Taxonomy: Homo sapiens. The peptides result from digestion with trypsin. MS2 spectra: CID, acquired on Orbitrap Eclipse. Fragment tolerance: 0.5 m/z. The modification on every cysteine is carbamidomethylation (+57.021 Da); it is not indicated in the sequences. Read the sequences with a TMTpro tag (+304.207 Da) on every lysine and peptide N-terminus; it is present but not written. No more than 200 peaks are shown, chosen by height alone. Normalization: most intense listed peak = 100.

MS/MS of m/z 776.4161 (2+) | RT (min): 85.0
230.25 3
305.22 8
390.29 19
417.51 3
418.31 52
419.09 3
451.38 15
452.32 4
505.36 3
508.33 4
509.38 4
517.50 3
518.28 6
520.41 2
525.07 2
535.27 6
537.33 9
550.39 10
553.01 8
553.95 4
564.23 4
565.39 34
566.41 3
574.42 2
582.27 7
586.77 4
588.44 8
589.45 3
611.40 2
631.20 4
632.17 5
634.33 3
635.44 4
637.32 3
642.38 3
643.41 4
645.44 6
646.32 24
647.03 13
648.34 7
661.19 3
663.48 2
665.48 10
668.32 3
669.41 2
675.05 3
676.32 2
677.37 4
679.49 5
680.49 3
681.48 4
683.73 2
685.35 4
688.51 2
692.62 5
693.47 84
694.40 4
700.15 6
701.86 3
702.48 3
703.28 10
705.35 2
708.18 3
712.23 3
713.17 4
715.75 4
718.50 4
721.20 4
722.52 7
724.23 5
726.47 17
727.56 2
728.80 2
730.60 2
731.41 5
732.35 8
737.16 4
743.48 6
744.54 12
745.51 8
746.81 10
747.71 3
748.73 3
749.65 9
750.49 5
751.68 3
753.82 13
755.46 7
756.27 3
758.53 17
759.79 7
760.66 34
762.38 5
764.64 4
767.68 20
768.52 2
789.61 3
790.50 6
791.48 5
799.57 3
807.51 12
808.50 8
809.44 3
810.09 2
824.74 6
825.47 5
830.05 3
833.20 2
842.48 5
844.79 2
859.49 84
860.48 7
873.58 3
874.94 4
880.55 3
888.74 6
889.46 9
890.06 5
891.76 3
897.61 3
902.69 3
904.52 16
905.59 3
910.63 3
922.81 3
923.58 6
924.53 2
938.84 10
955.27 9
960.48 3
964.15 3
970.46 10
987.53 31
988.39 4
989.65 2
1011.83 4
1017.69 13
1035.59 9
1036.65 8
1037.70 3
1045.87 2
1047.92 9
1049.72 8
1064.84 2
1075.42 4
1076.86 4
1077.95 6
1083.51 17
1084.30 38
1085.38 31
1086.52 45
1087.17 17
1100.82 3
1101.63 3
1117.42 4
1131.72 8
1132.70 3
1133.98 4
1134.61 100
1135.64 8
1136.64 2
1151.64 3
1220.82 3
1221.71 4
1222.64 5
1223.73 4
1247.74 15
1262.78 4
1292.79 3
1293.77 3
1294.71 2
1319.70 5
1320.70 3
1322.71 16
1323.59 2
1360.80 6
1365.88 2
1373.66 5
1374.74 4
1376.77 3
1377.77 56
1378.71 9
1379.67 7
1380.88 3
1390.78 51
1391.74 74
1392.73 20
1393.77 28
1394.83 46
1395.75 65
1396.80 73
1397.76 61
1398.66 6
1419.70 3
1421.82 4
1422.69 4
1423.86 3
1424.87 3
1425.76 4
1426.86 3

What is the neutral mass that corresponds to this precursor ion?
The value is 1550.818 Da, the product of (m/z − 1.00728) and 2.

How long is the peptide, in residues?
Peptide length = 10 residues.

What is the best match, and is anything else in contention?
LFQPNLNMDR
Confidence: 99%
Alternatives: none in contention

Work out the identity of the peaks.
390.29 [a1] | 418.31 [b1] | 518.28 [y4-NH3] | 535.27 [y4] | 537.33 [a2] | 565.39 [b2] | 566.41 [b2 M+1] | 648.34 [y5] | 665.48 [a3] | 693.47 [b3] | 694.40 [b3 M+1] | 762.38 [y6] | 767.68 [p-H2O^2+] | 790.50 [b4] | 842.48 [y7-NH3] | 859.49 [y7] | 860.48 [y7 M+1] | 904.52 [b5] | 905.59 [b5 M+1] | 970.46 [y8-NH3] | 987.53 [y8] | 988.39 [y8 M+1] | 1017.69 [b6] | 1131.72 [b7] | 1132.70 [b7 M+1] | 1134.61 [y9] | 1135.64 [y9 M+1] | 1262.78 [b8] | 1377.77 [b9] | 1378.71 [b9 M+1]

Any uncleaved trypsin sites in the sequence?
Missed sites: 0.

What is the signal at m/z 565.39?
The peak at m/z 565.39 comes from b2, that is, the first 2 residues (LF), charge 1+.

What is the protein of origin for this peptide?
Branched-chain-amino-acid aminotransferase, cytosolic (BCAT1, P54687), residues 110 to 119.

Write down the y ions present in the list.
y4, y5, y6, y7, y8 and y9.